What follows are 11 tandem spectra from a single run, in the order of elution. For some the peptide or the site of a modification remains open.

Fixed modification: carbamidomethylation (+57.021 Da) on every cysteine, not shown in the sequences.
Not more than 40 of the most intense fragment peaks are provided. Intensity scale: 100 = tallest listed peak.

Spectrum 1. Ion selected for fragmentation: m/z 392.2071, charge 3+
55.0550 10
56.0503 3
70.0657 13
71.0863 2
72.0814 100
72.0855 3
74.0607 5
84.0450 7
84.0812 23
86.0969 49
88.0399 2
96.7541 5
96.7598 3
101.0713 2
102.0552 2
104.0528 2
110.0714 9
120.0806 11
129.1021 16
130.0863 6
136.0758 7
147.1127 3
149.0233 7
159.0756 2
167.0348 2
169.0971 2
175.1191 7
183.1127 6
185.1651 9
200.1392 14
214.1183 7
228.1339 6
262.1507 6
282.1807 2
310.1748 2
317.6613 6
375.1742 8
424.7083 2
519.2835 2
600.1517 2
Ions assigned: 175.1191: y1 +R | 262.1507: y2 +S | 519.2835: y4 +KE | 317.6613: y5++ +D | 375.1742: y6++ +D | 424.7083: y7++ +V | 214.1183: b2 +VN | 310.1748: b3-NH3 | 200.1392: int. NL-CO | 228.1339: int. NL | 72.0814: V immonium | 84.0450: E-H2O immonium | 84.0812: K-NH3 immonium | 86.0969: L/I immonium | 88.0399: D immonium | 102.0552: E immonium
First choice: VNLVDDKESR (very strong, 99%)
PTMs: none
Calculated monoisotopic mass: 1173.5990 Da
Precursor error: +0.4 ppm
Precursor neutral mass: 1173.599 Da

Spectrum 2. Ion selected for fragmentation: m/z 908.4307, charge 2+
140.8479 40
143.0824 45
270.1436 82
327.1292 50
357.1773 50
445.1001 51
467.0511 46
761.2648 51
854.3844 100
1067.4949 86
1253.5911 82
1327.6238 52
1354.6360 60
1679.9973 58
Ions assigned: 854.3844: y8 | 1067.4949: y10 +NV | 1253.5911: y12 +SV | 1354.6360: y13 +T | 270.1436: b3-H2O | 357.1773: b4-H2O
First choice: STVSSTSVNVDSSTTTSR (weak, 60%)
Precursor neutral mass: 1814.847 Da

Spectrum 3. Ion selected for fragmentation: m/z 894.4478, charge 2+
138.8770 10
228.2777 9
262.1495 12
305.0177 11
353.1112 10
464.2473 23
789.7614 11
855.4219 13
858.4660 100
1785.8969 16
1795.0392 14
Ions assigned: 262.1495: y2 +SR | 464.2473: y4 +TT | 858.4660: y8
First choice: GVVNSASNSNPPTVTTSR (weak, 60%)
Precursor neutral mass: 1786.881 Da

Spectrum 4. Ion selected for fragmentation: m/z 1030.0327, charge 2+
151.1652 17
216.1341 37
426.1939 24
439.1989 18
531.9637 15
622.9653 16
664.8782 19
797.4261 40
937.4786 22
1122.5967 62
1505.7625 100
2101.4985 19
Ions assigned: 797.4261: y8 | 1122.5967: y11 +PVE | 1505.7625: y15 | 426.1939: b4 | 937.4786: b9 | 216.1341: int. SK
First choice: (pyro)-QINSKPATNPVEAPQPATGR (weak, 60%)
Precursor neutral mass: 2058.051 Da

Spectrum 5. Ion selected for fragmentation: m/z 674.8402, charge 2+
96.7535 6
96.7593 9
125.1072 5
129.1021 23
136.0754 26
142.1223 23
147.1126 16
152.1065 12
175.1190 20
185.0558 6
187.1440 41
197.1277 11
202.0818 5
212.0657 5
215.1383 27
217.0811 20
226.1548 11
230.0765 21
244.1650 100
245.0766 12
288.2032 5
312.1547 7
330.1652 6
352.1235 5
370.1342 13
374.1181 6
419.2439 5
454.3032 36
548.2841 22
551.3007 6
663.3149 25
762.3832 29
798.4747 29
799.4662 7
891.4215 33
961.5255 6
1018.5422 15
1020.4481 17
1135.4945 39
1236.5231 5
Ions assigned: 147.1126: y1 +K | 244.1650: y2 +P | 454.3032: y4 +PI | 798.4747: y8 | 961.5255: y9 +Y | 1018.5422: y10 +G | 230.0765: b2 +DN | 129.1021: y1-H2O | 226.1548: y2-H2O | 551.3007: y11-H2O++ | 212.0657: b2-H2O | 370.1342: b4-H2O | 202.0818: a2 | 136.0754: Y immonium
First choice: DNTGYGSSIPIPK (very strong, 99%)
PTMs: none
Calculated monoisotopic mass: 1347.6670 Da
Precursor error: -0.9 ppm
Precursor neutral mass: 1347.666 Da

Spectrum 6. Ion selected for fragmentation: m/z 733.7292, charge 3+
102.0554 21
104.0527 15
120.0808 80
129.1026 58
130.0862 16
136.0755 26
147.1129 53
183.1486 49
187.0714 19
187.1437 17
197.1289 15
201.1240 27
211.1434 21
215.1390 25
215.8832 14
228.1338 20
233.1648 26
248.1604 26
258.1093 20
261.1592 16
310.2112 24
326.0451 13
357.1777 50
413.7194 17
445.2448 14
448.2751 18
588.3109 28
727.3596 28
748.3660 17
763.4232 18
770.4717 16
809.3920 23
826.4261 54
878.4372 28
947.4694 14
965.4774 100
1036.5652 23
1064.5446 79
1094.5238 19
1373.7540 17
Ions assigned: 147.1129: y1 +K | 248.1604: y2 +T | 448.2751: y4 +SI | 763.4232: y7 +SVE | 878.4372: y8 +D | 965.4774: y9 +S | 1064.5446: y10 +V | 1373.7540: y13 +PLV | 357.1777: b3 +IEN | 727.3596: b6 +IQE | 826.4261: b7 +V | 1036.5652: b9 +PL | 129.1026: y1-H2O | 130.0862: y1-NH3 | 947.4694: y9-H2O | 809.3920: b7-NH3 | 215.1390: a2 | 183.1486: int. PL-CO | 197.1289: int. VP | 201.1240: int. SI | 211.1434: int. PL | 228.1338: int. NI | 258.1093: int. QE | 310.2112: int. VPL | 102.0554: E immonium
First choice: IENIQEVPLVVSDSVESITK (very strong, 98%)
PTMs: none
Calculated monoisotopic mass: 2198.1682 Da
Precursor error: -1.1 ppm
Precursor neutral mass: 2198.166 Da

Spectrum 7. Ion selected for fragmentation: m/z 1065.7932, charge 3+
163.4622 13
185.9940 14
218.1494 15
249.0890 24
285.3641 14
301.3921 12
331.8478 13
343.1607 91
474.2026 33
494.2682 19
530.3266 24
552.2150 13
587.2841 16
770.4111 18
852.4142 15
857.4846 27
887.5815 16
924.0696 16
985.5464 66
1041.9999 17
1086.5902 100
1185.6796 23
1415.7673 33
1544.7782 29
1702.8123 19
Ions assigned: 494.2682: y4 | 770.4111: y6 +YI | 1702.8123: y15 | 249.0890: b2 +M(ox)T
First choice: M(ox)TEDEVNDMFHGAPIDSSGNFDYIAFTR (weak, 50%) / MTEDEVNDM(ox)FHGAPIDSSGNFDYIAFTR (very weak, 10%)
The site of the modification is ambiguous.
Precursor neutral mass: 3194.358 Da
Further peaks fit a co-eluting peptide: DLNMIETEVTGAANAAVNVAK/2 at m/z 1066.04, with 218.1494: y2 | 343.1607: b3 | 474.2026: b4 | 530.3266: y5 | 587.2841: b5 | 857.4846: y9 | 985.5464: y11 | 1086.5902: y12

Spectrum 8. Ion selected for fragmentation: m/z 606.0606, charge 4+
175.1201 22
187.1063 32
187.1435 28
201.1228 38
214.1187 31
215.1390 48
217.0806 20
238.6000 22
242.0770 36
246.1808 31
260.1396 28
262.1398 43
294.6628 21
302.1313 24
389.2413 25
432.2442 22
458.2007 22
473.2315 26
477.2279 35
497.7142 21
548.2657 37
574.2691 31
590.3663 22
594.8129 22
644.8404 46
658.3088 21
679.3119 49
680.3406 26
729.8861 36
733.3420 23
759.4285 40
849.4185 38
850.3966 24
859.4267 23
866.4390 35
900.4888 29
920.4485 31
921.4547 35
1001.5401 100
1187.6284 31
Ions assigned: 246.1808: y2 +VK | 900.4888: y8 | 1001.5401: y9 +T | 1187.6284: y10 +W | 644.8404: y11++ +T | 729.8861: y13++ +VA | 859.4267: y16++ +GSD | 473.2315: b9-H2O++
First choice: IKNNYAGSDVATWTADHFLAVK (strong, 90%)
PTMs: none
Calculated monoisotopic mass: 2420.2125 Da
Precursor error: +0.3 ppm
Precursor neutral mass: 2420.213 Da

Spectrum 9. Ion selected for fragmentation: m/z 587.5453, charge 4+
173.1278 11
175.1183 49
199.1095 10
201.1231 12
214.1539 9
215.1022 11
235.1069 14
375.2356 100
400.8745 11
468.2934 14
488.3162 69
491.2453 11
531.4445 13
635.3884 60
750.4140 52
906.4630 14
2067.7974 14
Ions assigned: 175.1183: y1 +R | 375.2356: y3 +SL | 488.3162: y4 +I | 635.3884: y5 +F | 750.4140: y6 +D | 173.1278: int. VT-CO | 201.1231: int. VT
First choice: NPVTHLKDPDM(ox)FWDFISLR (strong, 90%)
PTMs: oxidation on M11
Calculated monoisotopic mass: 2346.1467 Da
Precursor error: +2.3 ppm
Precursor neutral mass: 2346.152 Da

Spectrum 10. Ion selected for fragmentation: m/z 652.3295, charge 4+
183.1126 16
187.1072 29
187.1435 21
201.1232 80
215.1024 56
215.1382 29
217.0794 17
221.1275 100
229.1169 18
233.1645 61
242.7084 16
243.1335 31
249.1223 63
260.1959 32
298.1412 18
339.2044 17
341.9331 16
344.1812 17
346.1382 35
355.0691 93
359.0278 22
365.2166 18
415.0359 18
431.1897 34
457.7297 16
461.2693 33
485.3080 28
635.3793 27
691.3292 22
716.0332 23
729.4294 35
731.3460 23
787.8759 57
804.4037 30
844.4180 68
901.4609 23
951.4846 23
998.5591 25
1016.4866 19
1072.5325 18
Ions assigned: 260.1959: y2 +LK | 461.2693: y4 +SN | 691.3292: y6 +DD | 804.4037: y7 +I | 787.8759: y13++ | 844.4180: y14++ +I | 951.4846: y16++ +TL | 1072.5325: y18++ +LE | 215.1024: b2 +VD | 298.1412: b3-H2O | 901.4609: b8-H2O | 187.1072: a2 | 344.1812: int. LET
First choice: VDTFLETLINFDKEHIDDSNLK (strong, 90%)
PTMs: none
Calculated monoisotopic mass: 2605.2912 Da
Precursor error: -0.9 ppm
Precursor neutral mass: 2605.289 Da

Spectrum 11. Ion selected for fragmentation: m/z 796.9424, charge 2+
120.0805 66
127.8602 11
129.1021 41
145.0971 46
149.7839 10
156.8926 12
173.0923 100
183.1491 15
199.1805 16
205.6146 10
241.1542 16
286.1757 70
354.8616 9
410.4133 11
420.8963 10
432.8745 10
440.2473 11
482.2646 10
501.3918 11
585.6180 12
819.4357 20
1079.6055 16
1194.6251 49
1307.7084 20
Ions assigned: 1079.6055: y9 | 1194.6251: y10 +D | 1307.7084: y11 +L | 173.0923: b2 +TA | 286.1757: b3 +L | 129.1021: y1-H2O | 145.0971: a2 | 120.0805: F immonium
First choice: TALLDFLETLIESK (strong, 90%)
PTMs: none
Calculated monoisotopic mass: 1591.8709 Da
Precursor error: -0.4 ppm
Precursor neutral mass: 1591.870 Da

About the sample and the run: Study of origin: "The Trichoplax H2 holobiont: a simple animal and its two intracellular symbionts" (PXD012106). The sample was taken from Trichoplax sp. H2. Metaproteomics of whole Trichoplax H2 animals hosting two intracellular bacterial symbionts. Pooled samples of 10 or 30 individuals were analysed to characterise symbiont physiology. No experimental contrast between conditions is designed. Experimental condition: material: whole animals. Protein cleavage by trypsin. Measured on Q Exactive (HCD).